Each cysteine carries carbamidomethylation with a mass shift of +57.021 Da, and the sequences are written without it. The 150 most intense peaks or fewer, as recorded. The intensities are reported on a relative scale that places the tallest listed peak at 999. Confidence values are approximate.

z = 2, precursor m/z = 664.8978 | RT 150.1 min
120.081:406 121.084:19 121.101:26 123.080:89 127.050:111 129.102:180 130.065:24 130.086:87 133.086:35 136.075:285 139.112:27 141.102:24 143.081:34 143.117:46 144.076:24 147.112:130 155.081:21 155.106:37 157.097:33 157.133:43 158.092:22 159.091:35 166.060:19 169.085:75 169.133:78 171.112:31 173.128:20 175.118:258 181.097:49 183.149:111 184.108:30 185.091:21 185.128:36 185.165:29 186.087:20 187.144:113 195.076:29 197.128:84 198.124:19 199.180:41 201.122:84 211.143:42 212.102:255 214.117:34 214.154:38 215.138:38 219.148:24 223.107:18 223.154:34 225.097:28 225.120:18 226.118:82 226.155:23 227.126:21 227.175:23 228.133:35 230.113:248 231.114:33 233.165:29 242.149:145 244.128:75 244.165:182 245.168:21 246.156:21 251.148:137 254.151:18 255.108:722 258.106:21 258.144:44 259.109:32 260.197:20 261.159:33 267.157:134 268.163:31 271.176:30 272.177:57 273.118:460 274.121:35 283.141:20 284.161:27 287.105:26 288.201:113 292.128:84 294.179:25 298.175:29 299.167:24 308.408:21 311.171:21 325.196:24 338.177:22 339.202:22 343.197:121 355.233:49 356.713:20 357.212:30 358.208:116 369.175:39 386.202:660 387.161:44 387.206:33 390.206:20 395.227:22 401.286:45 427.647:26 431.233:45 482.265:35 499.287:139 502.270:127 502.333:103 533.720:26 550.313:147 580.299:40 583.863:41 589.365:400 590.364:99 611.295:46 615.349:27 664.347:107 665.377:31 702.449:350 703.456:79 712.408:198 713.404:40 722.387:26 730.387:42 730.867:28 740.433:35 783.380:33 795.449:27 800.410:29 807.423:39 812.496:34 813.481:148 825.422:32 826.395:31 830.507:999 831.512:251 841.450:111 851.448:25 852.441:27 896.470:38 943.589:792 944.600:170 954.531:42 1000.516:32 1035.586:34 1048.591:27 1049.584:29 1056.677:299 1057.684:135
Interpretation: [Carbamyl]-TQLIQLSTLLR
Confidence in the match: confident
Mods: carbamylation on the N-terminus
Molecular formula: C58H105N17O18
Explained intensity: 54%
Cleavages seen: 9 of 10
Organism: Homo sapiens
Order not shown by the fragments: T1-Q2
Fragment matches: y7 (830.507); y8 (943.589); b2-H2O (255.108); b3 (386.202); b2 (273.118); y5 (589.365); y6 (702.449); y9 (1056.677); y1 (175.118); y7 13C (831.512); y8 13C (944.600); y7-NH3 (813.481); QL internal (242.149); b4 (499.287); y9 13C (1057.684); a3 (358.208); y2 (288.201); TL-CO internal (187.144); y4 (502.333); y5 13C (590.364); LS internal (201.122); TL-H2O internal (197.128); y6 13C (703.456); QLI internal (355.233); y3 (401.286); y10-H2O^2 (583.863); LI-CO internal (199.180); b3-NH3 (369.175); QL-CO internal (214.154); TL internal (215.138); b2 13C (274.121); b4-NH3 (482.265); b6 (740.433); y7-H2O (812.496); b3 13C (387.206); y2-NH3 (271.176); LI internal (227.175); y1-NH3 (158.092); LS-CO internal (173.128)

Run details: Species of origin: Homo sapiens. The sample was digested using trypsin. Which fragmentation method? HCD.